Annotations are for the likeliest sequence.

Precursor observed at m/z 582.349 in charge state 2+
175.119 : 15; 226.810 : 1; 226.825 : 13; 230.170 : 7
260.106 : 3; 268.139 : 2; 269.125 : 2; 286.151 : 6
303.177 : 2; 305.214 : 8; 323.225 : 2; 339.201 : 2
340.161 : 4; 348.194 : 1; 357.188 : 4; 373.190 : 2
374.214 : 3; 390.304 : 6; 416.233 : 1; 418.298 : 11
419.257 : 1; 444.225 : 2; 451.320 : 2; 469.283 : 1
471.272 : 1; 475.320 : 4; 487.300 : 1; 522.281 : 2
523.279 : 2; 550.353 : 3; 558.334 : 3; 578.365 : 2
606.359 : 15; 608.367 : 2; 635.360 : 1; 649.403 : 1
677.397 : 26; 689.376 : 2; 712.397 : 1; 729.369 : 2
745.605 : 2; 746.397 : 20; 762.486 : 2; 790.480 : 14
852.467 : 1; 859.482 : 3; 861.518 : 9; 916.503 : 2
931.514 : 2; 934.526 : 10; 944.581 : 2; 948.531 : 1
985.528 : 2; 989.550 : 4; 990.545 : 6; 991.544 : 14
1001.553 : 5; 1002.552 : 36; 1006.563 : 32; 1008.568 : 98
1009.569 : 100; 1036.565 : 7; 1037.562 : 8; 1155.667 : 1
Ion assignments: b4 = 677.40 | y7 = 746.40 | y1 = 175.12 | b3 = 606.36 | b5 = 790.48 | b1 = 418.30 | b6 = 861.52 | intact tag = 305.21 | y2-NH3 = 286.15 | a1 = 390.30 | y3-NH3 = 357.19 | b2 = 475.32 | y3 = 374.21 | y5 = 558.33 | GMA internal = 260.11 | y7-NH3 = 729.37 | a5 = 762.49 | a3 = 578.37 | y6 = 689.38 | GMAL internal = 373.19 | y2 = 303.18 | a4 = 649.40 | y4 = 487.30
Potential peptides:
#1 (+304.21)-IGMALAQR - 0.99
Modifications: a TMTpro tag on the N-terminus | Share of listed intensity explained: 29% | Observed mass: 1162.683 Da | Order not shown by the fragments: none

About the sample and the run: Proteins were proteolysed with trypsin. Spectra were acquired on Orbitrap Fusion Lumos.